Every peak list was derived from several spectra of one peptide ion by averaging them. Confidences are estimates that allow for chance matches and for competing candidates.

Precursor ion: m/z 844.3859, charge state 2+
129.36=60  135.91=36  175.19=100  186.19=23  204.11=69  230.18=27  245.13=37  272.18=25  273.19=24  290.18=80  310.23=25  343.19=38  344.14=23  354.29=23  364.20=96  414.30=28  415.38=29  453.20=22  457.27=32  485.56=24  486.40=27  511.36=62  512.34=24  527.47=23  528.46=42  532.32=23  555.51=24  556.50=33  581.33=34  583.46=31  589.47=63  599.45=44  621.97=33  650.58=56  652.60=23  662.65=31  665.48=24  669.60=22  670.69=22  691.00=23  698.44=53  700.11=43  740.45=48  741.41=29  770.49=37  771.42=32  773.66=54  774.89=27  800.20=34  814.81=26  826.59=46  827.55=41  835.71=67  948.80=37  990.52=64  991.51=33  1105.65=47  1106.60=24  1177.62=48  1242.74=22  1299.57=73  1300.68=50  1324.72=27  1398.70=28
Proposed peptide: AAFVGHDHINDFC[+57.0215]GK, secure, 99%
Mods: carbamidomethylation on C13; Theoretical neutral mass: 1686.7573 Da; Share of listed intensity explained: 53%; Bonds covered: 10 of 14
Fragment assignments:
| m/z | ion |
|---|---|
| 186.19 | y2-H2O |
| 204.11 | y2 |
| 272.18 | b3-H2O |
| 290.18 | b3 |
| 364.20 | y3 |
| 511.36 | y4 |
| 512.34 | y4 M+1 |
| 555.51 | a6 |
| 583.46 | b6 |
| 589.47 | b11(2+) |
| 621.97 | y10(2+) |
| 650.58 | y11(2+) |
| 691.00 | y12-H2O(2+) |
| 698.44 | b7 |
| 700.11 | y12(2+) |
| 740.45 | y6 |
| 741.41 | y6 M+1 |
| 773.66 | y13(2+) |
| 835.71 | parent-H2O(2+) |
| 990.52 | y8 |
| 991.51 | y8 M+1 |
| 1105.65 | y9 |
| 1106.60 | y9 M+1 |
| 1177.62 | b11 |
| 1242.74 | y10 |
| 1299.57 | y11 |
| 1300.68 | y11 M+1 |
| 1324.72 | b12 |
| 1398.70 | y12 |

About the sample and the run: In terms of species, the sample is from Zea mays. Peptides were fragmented with HCD. Fragments were measured at unit resolution, so match them within 0.5 m/z.